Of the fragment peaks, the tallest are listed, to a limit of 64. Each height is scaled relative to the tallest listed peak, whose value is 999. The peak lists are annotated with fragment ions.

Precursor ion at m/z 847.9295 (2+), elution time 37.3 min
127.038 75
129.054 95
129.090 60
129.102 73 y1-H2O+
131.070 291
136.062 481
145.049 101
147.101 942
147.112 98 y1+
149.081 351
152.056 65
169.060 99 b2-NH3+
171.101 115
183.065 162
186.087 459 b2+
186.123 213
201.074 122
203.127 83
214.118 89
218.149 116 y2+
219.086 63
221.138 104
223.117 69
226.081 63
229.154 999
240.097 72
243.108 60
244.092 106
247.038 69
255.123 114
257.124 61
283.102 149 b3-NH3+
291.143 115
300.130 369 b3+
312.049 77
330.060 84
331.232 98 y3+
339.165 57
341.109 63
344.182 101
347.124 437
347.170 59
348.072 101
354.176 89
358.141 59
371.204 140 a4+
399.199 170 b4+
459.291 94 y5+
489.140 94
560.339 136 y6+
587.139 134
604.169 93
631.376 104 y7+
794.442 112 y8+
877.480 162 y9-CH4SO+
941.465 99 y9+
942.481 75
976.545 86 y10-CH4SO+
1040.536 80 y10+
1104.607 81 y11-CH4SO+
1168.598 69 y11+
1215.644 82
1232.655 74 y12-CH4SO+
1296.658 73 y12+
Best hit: GQNVQQVM(ox)YATGALAK
Assignment confidence: 0.99
Mods: oxidation on M8
Calculated mass: 1693.8458 Da
Precursor error: -0.8 ppm
Intensity explained: 30%
Measured neutral mass: 1693.844 Da
Residues whose order the peaks leave open: G1-Q2, G12-A13

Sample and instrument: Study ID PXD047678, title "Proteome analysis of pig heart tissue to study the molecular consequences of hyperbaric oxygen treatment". Species: Sus scrofa domesticus. The study asks whether oxygen availability controls OXPHOS enzyme assembly and activity in subsarcolemmal and interfibrillar cardiac mitochondria. Piglets were ventilated under normobaric (control) or hyperbaric hyperoxic (HBO) conditions for 240 min. This dataset is a full tissue proteome of heart tissue, split into a Triton-insoluble myofilament pellet and a soluble supernatant, used to check for general tissue remodeling. Recorded for this sample: material: heart tissue (left ventricle); treatment: control (normobaric ventilation); extract: Triton X-100 soluble supernatant. enzyme=trypsin. Instrument: Q Exactive, HCD.